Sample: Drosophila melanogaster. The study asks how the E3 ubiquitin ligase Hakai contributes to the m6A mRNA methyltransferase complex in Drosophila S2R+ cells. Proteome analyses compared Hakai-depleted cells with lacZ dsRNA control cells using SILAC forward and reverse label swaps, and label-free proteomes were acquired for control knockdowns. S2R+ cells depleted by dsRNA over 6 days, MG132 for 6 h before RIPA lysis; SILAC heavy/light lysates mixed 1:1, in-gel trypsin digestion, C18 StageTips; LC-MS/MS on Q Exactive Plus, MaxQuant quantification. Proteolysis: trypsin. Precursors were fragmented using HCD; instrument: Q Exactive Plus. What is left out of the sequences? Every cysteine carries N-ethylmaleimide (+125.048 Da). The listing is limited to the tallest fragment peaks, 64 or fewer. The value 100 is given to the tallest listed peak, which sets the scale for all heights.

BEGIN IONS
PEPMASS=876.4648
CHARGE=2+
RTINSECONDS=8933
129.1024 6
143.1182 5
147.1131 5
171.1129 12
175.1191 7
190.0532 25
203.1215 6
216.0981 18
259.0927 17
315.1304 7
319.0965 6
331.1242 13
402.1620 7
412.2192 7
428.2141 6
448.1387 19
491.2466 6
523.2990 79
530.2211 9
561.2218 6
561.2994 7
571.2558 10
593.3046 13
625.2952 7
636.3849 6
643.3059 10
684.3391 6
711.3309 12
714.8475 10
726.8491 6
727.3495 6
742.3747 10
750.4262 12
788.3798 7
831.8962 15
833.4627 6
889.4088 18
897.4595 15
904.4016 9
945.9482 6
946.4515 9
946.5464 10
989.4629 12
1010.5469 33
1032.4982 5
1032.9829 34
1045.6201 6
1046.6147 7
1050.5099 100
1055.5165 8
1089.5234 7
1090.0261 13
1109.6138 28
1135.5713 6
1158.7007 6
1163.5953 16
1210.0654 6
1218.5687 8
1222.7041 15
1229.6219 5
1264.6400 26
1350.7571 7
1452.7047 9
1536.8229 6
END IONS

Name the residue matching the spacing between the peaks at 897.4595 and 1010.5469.
It works out to 113.0874, which fits leucine or isoleucine (L/I) (residue mass 113.0841).

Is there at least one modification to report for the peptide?
Yes. On the peptide: oxidation on M9.

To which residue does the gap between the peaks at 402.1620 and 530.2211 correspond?
A residue mass of 128.0586, that of glutamine (Q), matches the observed gap of 128.0591.

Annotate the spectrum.
175.1191: y1, 216.0981: b2, 315.1304: internal QDA, 331.1242: b3, 402.1620: b4, 428.2141: internal DAQL, 523.2990: y5, 530.2211: b5, 625.2952: b6-H2O, 636.3849: y6, 643.3059: b6, 742.3747: b7, 750.4262: y7, 833.4627: y8-CH4SO, 897.4595: y8, 946.5464: y9-CH4SO, 1010.5469: y9, 1045.6201: y10-CH4SO, 1046.6147: y10-CH4SO iso1, 1109.6138: y10, 1158.7007: y11-CH4SO, 1222.7041: y11, 1229.6219: b11, 1350.7571: y12, 1536.8229: y14

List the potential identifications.
SQDAQLVIM[Oxidation]NLPGPPR
Confidence: highly likely
Probable second peptide in the scan: VAEGMTLPELGYTQDK [z=2] - 147.1131: y1, 171.1129: b2, 491.2466: y4, 711.3309: y6, 1050.5099: y9, 1163.5953: y10, 1264.6400: y11, 1452.7047: y13